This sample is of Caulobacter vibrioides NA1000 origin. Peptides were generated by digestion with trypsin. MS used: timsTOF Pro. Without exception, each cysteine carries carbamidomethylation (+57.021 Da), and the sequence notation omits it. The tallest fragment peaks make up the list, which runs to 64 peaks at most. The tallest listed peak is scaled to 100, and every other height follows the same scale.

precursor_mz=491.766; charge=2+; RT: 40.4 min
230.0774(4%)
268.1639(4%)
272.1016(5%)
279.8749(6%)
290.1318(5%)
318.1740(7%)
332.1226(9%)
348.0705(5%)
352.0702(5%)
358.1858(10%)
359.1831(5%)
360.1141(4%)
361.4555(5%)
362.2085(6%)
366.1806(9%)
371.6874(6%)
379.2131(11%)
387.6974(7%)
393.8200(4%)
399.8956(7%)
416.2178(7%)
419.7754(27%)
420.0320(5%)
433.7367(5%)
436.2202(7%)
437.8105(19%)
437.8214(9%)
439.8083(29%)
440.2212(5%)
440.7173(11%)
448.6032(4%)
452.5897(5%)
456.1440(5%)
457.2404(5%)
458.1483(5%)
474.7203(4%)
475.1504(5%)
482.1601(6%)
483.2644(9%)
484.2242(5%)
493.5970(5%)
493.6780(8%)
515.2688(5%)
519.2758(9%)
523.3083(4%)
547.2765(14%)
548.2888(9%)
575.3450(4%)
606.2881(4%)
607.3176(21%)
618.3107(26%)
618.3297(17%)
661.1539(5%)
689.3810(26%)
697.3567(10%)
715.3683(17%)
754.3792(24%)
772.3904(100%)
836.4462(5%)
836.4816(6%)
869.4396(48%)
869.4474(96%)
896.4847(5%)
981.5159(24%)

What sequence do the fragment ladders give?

Precursor at m/z 491.766 and 2+, hence neutral mass 981.517 Da.

y series, C-terminal end first, starting from the mass of water plus a proton (19.018):
y 547.2765: +528.2587 = an unresolved gap
y 618.3107: +71.0342 = A
y 715.3683: +97.0576 = P
y 772.3904: +57.0221 = G
y 869.4396: +97.0492 = P
Difference between MH+ and the last y ion: 113.09 = L/I

Reading, N- to C-terminus: LPGPA[gap 528.2587] (unresolved stretches are given as masses). Each L may be isoleucine.

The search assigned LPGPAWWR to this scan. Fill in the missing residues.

WWR accounts for the 528.2587 gap (calc. 528.260).
Calculated mass 981.518 Da; observed 981.517 Da.

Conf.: 99%
Identified fragments: {"b3": 268.1639, "y5^2+": 358.1858, "y3": 547.2765, "y4": 618.3107, "y5": 715.3683, "y6": 772.3904, "y7": 869.4396}